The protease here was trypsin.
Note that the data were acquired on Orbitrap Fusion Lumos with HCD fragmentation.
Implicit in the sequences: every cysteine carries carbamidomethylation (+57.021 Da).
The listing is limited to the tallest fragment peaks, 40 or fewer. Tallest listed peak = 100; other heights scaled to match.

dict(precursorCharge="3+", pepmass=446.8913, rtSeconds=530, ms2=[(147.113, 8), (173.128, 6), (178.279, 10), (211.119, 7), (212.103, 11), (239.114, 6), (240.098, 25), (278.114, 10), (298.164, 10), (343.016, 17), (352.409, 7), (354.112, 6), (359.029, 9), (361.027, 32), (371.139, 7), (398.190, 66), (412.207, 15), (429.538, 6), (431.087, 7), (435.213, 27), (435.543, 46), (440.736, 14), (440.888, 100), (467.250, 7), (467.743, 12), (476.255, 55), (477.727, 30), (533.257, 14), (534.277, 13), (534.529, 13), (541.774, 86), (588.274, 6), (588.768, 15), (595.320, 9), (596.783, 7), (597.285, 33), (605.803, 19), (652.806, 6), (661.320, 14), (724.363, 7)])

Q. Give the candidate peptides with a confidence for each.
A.
1. QQMAREYREK, 99%

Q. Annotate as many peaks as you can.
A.
m/z 440.888: precursor-H2O+++
m/z 541.774: y8++
m/z 476.255: y7++
m/z 240.098: b2-NH3
m/z 605.803: y9++
m/z 440.736: y6++
m/z 533.257: y8-NH3++
m/z 467.743: y7-NH3++
m/z 298.164: y4++
m/z 595.320: y4
m/z 147.113: y1
m/z 467.250: y7-H2O++
m/z 596.783: b9++
m/z 724.363: y5
m/z 371.139: b3-NH3
m/z 239.114: b2-H2O

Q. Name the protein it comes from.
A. 14-3-3 protein zeta/delta (YWHAZ, P63104, Homo sapiens), residues 76 to 85; the same sequence is also encoded elsewhere (other genes: 2).

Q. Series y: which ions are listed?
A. y1, y4, y5, y6, y7, y8 and y9.

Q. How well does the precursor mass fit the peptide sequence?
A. The calculated m/z equals 446.8909; accordingly, the error equals +0.8 ppm.

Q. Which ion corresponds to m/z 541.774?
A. For m/z 541.774, the assignment is y8++: the last 8 residues (MAREYREK), charge 2+.